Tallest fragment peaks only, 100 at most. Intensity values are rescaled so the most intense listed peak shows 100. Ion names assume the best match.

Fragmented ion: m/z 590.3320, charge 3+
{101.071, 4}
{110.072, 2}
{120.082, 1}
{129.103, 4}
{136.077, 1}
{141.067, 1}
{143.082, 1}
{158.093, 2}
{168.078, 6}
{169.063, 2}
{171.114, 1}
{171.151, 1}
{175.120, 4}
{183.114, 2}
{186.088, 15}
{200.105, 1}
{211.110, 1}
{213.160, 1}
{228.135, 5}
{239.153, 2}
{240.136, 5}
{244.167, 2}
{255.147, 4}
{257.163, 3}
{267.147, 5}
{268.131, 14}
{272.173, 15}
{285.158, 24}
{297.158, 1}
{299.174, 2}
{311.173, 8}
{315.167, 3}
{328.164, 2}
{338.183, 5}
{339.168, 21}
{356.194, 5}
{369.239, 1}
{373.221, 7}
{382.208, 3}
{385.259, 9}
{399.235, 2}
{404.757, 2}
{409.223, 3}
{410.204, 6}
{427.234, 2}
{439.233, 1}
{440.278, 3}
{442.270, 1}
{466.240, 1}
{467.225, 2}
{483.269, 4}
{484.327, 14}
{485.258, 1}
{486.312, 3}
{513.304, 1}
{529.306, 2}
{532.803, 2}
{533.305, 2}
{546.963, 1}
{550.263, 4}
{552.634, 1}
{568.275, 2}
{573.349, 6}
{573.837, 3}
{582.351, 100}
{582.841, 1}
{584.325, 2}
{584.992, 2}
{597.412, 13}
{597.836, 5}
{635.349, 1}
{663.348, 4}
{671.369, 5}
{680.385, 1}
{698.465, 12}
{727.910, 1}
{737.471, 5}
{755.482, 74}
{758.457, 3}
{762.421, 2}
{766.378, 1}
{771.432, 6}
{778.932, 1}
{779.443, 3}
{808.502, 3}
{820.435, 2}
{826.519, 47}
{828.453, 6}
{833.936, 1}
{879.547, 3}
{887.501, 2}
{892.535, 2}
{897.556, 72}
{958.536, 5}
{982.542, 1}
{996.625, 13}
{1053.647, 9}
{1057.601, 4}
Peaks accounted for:
175.120,y1+ +R
373.221,y3+ +PT
486.312,y4+ +I
758.457,y7+ +SGK
887.501,y8+ +E
958.536,y9+ +A
1057.601,y10+ +V
529.306,y10++
597.836,y11++ +H
671.369,y12++ +F
727.910,y13++ +L
771.432,y14++ +S
828.453,y15++ +N
552.634,y15+++
228.135,b2+ +LN
315.167,b3+ +S
158.093,y1-NH3+
356.194,y3-NH3+
762.421,y14-H2O++
211.110,b2-NH3+
297.158,b3-H2O+
584.325,p-H2O+++
110.072,Imm-H
120.082,Imm-F
Putative IDs: {"LNSLFHVAESGKIPTR": "fairly confident"}
Modified residues: none; Elemental formula: C79H129N23O23; Theoretical neutral mass: 1767.9632 Da; Bonds covered: 12 of 15; Organism: Acididesulfobacillus acetoxydans; Residues whose order the peaks leave open: S10-K12, P14-T15

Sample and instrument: In terms of species, the sample is from Acididesulfobacillus acetoxydans. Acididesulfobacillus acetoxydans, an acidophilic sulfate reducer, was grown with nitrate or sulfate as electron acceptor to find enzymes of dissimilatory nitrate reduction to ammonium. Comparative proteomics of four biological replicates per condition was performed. Recorded for this sample: strain: DSM 29876; material: cells; medium: anoxic basal medium with glycerol and yeast extract; time: mid-exponential phase; treatment: nitrate as electron acceptor (20 mM nitrate). Digestion of the proteins employed trypsin. Fragmentation: HCD; instrument: Orbitrap Exploris 480.